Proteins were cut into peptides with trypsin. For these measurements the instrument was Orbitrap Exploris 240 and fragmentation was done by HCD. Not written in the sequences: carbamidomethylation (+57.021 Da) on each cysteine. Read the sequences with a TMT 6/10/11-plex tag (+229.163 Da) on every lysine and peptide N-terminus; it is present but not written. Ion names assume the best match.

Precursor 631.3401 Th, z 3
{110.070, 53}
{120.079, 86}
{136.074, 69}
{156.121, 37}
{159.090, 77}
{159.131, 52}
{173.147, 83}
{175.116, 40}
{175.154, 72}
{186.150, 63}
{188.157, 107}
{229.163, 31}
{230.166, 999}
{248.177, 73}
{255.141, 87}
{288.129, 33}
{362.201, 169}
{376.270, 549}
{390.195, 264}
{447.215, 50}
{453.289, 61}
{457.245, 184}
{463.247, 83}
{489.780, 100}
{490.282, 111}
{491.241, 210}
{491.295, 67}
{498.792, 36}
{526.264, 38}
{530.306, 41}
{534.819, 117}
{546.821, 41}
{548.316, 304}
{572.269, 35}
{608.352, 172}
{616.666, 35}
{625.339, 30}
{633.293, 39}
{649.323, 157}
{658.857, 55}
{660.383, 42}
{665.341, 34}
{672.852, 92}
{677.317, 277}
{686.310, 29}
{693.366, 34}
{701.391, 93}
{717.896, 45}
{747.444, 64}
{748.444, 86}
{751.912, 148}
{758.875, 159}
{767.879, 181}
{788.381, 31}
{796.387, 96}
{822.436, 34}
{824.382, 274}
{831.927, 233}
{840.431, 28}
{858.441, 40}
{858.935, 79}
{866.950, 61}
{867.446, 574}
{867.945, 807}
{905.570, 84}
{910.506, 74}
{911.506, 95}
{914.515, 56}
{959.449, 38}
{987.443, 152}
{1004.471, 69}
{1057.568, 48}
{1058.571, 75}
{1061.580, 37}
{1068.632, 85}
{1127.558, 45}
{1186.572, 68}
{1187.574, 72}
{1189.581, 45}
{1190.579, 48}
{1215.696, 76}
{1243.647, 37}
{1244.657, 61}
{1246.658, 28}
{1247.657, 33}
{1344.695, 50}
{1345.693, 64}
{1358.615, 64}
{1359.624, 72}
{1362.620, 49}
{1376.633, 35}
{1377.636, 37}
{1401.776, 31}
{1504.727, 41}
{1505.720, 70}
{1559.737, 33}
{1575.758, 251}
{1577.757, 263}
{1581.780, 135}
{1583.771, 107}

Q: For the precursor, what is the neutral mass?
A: 1890.998 Da, which is the difference m/z − 1.00728 multiplied by 3.

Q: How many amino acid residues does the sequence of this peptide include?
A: 9 amino acid residues.

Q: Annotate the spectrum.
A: 376.27 [y1], 491.30 [y2], 548.32 [y3], 905.57 [y4], 453.29 [y4^2], 1068.63 [y5], 534.82 [y5^2], 1215.70 [y6], 608.35 [y6^2], 1401.78 [y7], 701.39 [y7^2], 751.91 [y8^2], 390.20 [b1], 491.24 [b2], 677.32 [b3], 824.38 [b4], 987.44 [b5], 1344.70 [b6], 672.85 [b6^2], 758.88 [b8^2], 530.31 [y3-18], 362.20 [a1], 463.25 [a2], 649.32 [a3], 796.39 [a4], 959.45 [a5], 625.34 [precursor-18^3], 693.37 [YKGD internal], 120.08 [Imm-F], 136.07 [Imm-Y], 159.09 [Imm-W], 230.17 [cleaved tag], 1345.69 [b6+i]

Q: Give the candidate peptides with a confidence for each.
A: CTWFYKGDK (confidence 99%)

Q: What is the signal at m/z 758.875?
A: m/z 758.875 = b8^2; the first 8 residues (CTWFYKGD), charge 2+.

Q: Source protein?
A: Triacylglycerol hydrolase DDHD2 (Ddhd2, Q80Y98), residues 113 to 121.